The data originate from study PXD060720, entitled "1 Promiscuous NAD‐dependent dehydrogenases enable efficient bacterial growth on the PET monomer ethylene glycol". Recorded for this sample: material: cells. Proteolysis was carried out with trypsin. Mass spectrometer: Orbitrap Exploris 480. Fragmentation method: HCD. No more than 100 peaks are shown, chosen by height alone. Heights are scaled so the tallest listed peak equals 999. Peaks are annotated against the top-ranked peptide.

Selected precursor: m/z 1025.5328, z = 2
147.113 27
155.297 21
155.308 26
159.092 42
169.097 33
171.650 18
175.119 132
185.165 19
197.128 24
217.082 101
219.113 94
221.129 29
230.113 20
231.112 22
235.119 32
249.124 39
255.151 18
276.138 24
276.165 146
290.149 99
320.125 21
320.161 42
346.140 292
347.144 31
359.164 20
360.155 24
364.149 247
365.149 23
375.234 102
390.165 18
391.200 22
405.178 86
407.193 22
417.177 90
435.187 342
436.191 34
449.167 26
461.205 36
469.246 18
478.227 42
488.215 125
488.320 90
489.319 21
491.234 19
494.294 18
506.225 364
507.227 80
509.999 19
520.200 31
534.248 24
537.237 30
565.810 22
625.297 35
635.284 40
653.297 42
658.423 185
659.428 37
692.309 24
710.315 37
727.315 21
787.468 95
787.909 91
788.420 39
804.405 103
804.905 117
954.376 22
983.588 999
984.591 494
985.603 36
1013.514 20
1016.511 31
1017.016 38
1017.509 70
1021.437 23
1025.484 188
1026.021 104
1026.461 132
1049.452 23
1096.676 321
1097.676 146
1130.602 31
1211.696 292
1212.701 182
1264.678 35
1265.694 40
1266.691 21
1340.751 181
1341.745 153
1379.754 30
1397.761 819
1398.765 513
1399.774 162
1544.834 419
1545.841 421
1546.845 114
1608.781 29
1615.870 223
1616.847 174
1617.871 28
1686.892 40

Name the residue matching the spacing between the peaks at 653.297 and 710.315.
Gap of 57.018 observed, consistent with residue mass 57.021 for glycine (G).

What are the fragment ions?
175.119 y1, 276.165 y2, 375.234 y3, 488.320 y4, 658.423 y6, 787.468 y7, 983.588 y9, 1096.676 y10, 1211.696 y11, 1340.751 y12, 1397.761 y13, 1544.834 y14, 1615.870 y15, 1686.892 y16, 217.082 b2, 364.149 b3, 435.187 b4, 506.225 b5, 653.297 b6, 710.315 b7, 954.376 b9, 1379.754 y13-H2O, 346.140 b3-H2O, 417.177 b4-H2O, 488.215 b5-H2O, 635.284 b6-H2O, 692.309 b7-H2O, 1049.452 b10-H2O, 407.193 a4, 478.227 a5, 625.297 a6, 197.128 int(PV), 219.113 int(FA), 221.129 int(TF-CO), 231.112 int(TF-H2O), 249.124 int(TF), 290.149 int(FAA), 320.161 int(TFA), 391.200 int(TFAA), 405.178 int(AFGE), 449.167 int(FGED), 347.144 b3-H2O M+1, 365.149 b3 M+1, 436.191 b4 M+1, 489.319 y4 M+1, 507.227 b5 M+1, 659.428 y6 M+1, 984.591 y9 M+1, 985.603 y9 M+2, 1097.676 y10 M+1, 1212.701 y11 M+1, 1341.745 y12 M+1, 1398.765 y13 M+1, 1399.774 y13 M+2, 1545.841 y14 M+1, 1546.845 y14 M+2

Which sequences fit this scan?
- DTFAAFGEDLPVEGLLVTR (fairly high, 90%)

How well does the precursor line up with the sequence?
The mass error is +4.5 ppm, as the calculated m/z is 1025.5282.

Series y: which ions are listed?
y1, y2, y3, y4, y6, y7, y9, y10, y11, y12, y13, y14, y15 and y16.

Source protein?
Ribokinase (rbsK, A1B4F5), residues 184 to 202.

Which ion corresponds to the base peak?
m/z 983.588, ion y9, the last 9 residues (PVEGLLVTR), charge 1+.